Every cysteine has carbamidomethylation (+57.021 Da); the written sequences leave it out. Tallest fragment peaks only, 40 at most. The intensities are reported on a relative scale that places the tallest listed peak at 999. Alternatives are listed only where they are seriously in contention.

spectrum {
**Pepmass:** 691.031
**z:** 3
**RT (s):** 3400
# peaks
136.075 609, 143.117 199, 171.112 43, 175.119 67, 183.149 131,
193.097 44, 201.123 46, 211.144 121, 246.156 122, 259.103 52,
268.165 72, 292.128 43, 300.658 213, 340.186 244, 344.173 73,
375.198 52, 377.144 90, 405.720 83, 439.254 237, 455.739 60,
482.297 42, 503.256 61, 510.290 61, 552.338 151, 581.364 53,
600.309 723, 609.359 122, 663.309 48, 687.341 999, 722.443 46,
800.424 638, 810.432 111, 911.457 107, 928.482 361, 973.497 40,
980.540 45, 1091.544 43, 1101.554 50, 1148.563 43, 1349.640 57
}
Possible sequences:
#1 GLPLEVISNGYQISPQEAR (high)
Matched intensity: 93%
Observed mass: 2070.071 Da
Order not fixed by the main ion series: G1-L2, L4-E5, S8-N9
Labelled peaks: 175.119 y1 +R | 246.156 y2 +A | 375.198 y3 +E | 503.256 y4 +Q | 600.309 y5 +P | 300.658 y5^2+ | 687.341 y6 +S | 344.173 y6^2+ | 800.424 y7 +I | 928.482 y8 +Q | 1091.544 y9 +Y | 1148.563 y10 +G | 1349.640 y12 +SN | 171.112 b2 +GL | 268.165 b3 +P | 510.290 b5 +LE | 609.359 b6 +V | 722.443 b7 +I | 980.540 b10 +SNG | 911.457 y8-NH3 | 455.739 y8-H2O^2+ | 143.117 a2 | 482.297 a5 | 581.364 a6 | 183.149 int LP-CO | 201.123 int IS | 211.144 int LP | 259.103 int SNG | 292.128 int YQ | 340.186 int PLE | 439.254 int PLEV | 552.338 int PLEVI | 136.075 immonium Y

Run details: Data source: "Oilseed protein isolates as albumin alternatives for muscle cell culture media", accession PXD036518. Sample conditions: organism: Brassica napus; material: rapeseed protein isolate; extract: alkaline extraction, acid precipitation, soluble at pH 7.2, ultrafiltration 3 kDa. The protein sample was treated with trypsin for digestion. MS/MS on Orbitrap Exploris 480, fragmentation by HCD.